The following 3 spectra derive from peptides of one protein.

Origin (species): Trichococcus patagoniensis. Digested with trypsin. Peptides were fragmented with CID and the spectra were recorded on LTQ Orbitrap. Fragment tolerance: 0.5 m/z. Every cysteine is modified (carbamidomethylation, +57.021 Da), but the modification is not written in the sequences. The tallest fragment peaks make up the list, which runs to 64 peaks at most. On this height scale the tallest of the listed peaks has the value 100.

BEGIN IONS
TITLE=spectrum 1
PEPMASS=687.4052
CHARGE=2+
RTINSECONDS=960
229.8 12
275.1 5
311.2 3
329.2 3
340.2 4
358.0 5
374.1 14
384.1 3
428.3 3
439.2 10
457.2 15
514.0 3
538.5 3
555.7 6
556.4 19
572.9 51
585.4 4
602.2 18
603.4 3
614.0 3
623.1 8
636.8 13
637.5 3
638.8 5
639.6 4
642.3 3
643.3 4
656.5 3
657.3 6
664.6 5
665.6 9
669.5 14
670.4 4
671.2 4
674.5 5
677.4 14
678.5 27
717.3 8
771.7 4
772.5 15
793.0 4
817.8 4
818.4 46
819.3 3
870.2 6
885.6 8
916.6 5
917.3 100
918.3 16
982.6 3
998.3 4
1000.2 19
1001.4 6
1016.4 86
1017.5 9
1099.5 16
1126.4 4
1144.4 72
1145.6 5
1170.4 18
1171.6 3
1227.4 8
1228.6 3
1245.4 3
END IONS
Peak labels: {"275.1": "y3 +AGK", "374.1": "y4 +V", "602.2": "y6 +LD", "717.3": "y7 +D", "818.4": "y8 +T", "917.3": "y9 +V", "1016.4": "y10 +V", "1144.4": "y11 +K", "572.9": "y11^2", "636.8": "y12^2 +K", "229.8": "b2 +TK", "358.0": "b3 +K", "457.2": "b4 +V", "556.4": "b5 +V", "657.3": "b6 +T", "772.5": "b7 +D", "885.6": "b8 +L", "1000.2": "b9 +D", "1099.5": "b10 +V", "1170.4": "b11 +A", "1227.4": "b12 +G", "998.3": "y10-H2O", "340.2": "b3-H2O", "439.2": "b4-H2O", "678.5": "precursor-H2O^2", "603.4": "y6 isotope", "819.3": "y8 isotope", "918.3": "y9 isotope", "1001.4": "b9 isotope", "1017.5": "y10 isotope", "1145.6": "y11 isotope", "1171.6": "b11 isotope", "1228.6": "b12 isotope"}
Peptide candidates:
1) TKKVVTDLDVAGK (99%)

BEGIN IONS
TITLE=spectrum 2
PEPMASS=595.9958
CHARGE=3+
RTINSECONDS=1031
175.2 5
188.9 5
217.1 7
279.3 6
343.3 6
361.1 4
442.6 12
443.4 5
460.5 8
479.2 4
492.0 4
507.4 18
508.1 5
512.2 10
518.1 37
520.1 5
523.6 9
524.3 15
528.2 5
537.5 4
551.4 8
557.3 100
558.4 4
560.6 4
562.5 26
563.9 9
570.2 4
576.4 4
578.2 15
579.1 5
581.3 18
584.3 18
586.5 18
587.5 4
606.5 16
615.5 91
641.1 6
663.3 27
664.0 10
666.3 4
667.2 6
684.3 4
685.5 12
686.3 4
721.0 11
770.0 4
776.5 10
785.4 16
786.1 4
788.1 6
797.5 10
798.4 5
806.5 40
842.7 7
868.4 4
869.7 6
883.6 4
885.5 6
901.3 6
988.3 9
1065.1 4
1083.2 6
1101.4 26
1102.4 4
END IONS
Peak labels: {"175.2": "y1 +R", "361.1": "y3 +AD", "557.3": "y5 +PV", "279.3": "y5^2", "685.5": "y6 +K", "885.5": "y8 +SL", "563.9": "y10^2 +KL", "663.3": "y12^2 +KA", "721.0": "y13^2 +D", "785.4": "y14^2 +E", "524.3": "y14^3", "562.5": "y15^3 +D", "217.1": "b2 +TD", "901.3": "b8", "988.3": "b9 +S", "1101.4": "b10 +L", "551.4": "b10^2", "615.5": "b11^2 +K", "664.0": "b12^2 +P", "806.5": "b15^2 +VAD", "667.2": "y6-H2O", "776.5": "y14-H2O^2", "518.1": "y14-H2O^3", "606.5": "b11-H2O^2", "797.5": "b15-H2O^2", "558.4": "y5 isotope", "1102.4": "b10 isotope"}
Peptide candidates:
1) TDEDKAKLSLKPVADR (99%)

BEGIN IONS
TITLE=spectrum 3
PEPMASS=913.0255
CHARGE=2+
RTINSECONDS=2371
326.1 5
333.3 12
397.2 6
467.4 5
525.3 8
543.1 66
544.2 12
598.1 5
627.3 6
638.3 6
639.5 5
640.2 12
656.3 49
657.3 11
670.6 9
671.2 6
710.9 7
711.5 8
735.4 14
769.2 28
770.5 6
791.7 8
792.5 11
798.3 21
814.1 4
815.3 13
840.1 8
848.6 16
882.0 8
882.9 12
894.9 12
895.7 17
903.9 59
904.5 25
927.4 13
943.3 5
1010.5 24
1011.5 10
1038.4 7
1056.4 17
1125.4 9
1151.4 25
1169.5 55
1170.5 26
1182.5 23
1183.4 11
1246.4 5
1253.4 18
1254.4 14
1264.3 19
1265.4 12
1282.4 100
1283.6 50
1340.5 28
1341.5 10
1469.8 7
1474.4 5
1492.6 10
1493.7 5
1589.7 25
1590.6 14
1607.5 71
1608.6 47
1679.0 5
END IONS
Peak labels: {"543.1": "y5", "656.3": "y6 +L", "769.2": "y7 +I", "1010.5": "y9 +KL", "1125.4": "y10 +D", "1182.5": "y11 +G", "1253.4": "y12 +A", "627.3": "y12^2", "1340.5": "y13 +S", "670.6": "y13^2", "1469.8": "y14 +E", "735.4": "y14^2", "791.7": "y15^2 +L", "848.6": "y16^2 +L", "815.3": "b8", "943.3": "b9 +K", "1056.4": "b10 +L", "1169.5": "b11 +I", "1282.4": "b12 +L", "1492.6": "b14 +PI", "1607.5": "b15 +D", "638.3": "y6-H2O", "1038.4": "b10-H2O", "1151.4": "b11-H2O", "1589.7": "b15-H2O", "903.9": "precursor-H2O^2", "544.2": "y5 isotope", "657.3": "y6 isotope", "1011.5": "y9 isotope", "1170.5": "b11 isotope", "1183.4": "y11 isotope", "1254.4": "y12 isotope", "1341.5": "y13 isotope", "1493.7": "b14 isotope", "1590.6": "b15-H2O isotope", "1608.6": "b15 isotope"}
Peptide candidates:
1) ELLESAGDKLILPIDAK (99%)

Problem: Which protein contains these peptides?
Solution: Phosphoglycerate kinase (pgk, A0A2T5IN96).

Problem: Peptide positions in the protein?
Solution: TKKVVTDLDVAGK (2-14), TDEDKAKLSLKPVADR (65-80), ELLESAGDKLILPIDAK (253-269).

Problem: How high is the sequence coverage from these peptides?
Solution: Residue count: 46 covered of 396 total (12%).